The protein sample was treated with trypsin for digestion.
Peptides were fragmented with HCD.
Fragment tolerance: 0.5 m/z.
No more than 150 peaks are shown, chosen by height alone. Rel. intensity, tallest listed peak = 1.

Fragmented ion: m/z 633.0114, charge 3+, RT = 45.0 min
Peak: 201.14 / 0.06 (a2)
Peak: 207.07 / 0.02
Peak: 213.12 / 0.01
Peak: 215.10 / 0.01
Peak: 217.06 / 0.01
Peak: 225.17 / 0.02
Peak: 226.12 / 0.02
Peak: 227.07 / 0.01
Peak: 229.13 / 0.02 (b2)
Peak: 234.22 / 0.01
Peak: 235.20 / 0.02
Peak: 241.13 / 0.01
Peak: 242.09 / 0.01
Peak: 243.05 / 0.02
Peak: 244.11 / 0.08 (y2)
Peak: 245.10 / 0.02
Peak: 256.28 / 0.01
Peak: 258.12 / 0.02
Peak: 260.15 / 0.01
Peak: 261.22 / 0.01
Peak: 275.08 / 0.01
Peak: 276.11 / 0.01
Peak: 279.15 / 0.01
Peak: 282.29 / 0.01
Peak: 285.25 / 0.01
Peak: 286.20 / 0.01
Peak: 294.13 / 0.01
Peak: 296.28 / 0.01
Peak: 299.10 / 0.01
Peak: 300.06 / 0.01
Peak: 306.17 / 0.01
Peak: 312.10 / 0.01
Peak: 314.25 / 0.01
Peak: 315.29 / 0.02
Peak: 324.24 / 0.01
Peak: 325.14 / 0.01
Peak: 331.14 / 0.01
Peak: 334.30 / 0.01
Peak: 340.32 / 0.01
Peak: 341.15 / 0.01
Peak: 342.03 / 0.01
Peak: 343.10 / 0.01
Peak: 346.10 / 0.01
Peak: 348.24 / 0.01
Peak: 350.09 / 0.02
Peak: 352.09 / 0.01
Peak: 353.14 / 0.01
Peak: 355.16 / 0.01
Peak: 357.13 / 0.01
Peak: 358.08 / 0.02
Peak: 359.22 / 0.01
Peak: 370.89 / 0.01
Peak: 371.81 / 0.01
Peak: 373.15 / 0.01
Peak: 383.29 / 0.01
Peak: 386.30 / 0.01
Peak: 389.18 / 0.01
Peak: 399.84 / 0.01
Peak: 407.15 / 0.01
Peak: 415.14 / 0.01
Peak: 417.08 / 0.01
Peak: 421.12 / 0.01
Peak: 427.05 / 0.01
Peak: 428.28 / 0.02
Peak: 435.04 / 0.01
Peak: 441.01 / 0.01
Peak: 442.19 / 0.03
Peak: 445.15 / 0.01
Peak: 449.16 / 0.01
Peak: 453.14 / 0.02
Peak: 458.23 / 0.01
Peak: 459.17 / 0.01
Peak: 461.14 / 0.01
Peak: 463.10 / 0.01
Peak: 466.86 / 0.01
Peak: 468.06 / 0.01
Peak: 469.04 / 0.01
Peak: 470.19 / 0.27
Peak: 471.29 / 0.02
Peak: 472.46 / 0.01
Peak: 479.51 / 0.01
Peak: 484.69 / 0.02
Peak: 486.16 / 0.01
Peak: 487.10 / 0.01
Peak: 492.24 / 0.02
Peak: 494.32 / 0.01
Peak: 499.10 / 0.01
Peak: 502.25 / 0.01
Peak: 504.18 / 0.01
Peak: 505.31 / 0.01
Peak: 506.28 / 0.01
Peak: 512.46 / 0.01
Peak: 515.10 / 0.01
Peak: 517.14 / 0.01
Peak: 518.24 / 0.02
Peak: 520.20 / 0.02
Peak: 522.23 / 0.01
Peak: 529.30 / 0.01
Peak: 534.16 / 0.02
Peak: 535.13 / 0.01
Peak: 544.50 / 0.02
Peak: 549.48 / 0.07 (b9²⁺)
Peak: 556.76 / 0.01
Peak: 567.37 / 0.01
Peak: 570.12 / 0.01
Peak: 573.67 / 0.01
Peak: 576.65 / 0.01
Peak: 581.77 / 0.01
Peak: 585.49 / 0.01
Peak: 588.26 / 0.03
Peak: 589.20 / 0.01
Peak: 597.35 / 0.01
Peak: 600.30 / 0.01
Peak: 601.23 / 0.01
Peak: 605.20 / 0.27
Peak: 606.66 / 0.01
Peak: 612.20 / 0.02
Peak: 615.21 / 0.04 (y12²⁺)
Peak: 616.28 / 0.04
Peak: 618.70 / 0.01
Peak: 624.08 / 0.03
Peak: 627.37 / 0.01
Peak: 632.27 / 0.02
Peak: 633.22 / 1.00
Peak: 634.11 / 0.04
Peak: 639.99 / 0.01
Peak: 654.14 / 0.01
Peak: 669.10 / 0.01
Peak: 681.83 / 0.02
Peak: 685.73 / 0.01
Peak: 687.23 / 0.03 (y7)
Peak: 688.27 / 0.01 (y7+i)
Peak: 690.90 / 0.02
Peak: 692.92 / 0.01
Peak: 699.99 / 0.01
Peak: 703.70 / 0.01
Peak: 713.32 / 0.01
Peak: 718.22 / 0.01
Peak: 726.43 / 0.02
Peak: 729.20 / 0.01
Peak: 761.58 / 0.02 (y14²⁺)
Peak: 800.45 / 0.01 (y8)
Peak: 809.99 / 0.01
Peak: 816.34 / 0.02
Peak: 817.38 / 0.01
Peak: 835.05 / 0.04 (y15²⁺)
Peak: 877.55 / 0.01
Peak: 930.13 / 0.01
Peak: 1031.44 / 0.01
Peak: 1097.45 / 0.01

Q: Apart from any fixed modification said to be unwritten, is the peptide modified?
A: No, there is none to report.

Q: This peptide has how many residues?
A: Residue count: 17.

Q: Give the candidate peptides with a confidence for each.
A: DLFHREGLEISTALAPK
Match probability: 99%

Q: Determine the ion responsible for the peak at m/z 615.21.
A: That peak, m/z 615.21, is y12²⁺: the last 12 residues (EGLEISTALAPK), charge 2+.

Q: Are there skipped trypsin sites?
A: Missed after R5; count 1.

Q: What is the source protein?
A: Cortical fragment-lytic enzyme (sleL, P37531), residues 236 to 252; number of other genes with the same peptide: 1.

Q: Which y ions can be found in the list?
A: y2, y7, y8, y12, y14 and y15.